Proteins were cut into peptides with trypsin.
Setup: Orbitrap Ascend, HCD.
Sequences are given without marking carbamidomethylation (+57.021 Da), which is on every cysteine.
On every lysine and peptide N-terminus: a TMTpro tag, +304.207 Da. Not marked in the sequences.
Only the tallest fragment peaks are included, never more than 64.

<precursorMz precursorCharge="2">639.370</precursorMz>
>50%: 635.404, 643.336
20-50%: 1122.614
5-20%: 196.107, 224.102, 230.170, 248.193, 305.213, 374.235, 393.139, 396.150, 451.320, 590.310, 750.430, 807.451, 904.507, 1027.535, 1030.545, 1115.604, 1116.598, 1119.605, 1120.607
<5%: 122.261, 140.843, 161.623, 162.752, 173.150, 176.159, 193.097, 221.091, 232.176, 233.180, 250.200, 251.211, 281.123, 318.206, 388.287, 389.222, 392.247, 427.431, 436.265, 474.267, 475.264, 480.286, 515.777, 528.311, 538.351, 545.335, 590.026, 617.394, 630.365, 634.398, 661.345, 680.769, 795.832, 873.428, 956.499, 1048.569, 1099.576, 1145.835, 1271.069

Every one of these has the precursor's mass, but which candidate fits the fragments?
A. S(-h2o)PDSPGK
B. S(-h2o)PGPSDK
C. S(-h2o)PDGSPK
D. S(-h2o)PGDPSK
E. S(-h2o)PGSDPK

Final answer: D, S(-h2o)PGDPSK.

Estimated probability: 0.90
Labelled peaks: intact tag 305.213 | b1 374.235 | y1 451.320 | b3 528.311 | y2 538.351 | y3-H2O 617.394 | parent-H2O 2+ 630.365 | y3 635.404 | b4 643.336 | y4 750.430 | y5 807.451 | y6 904.507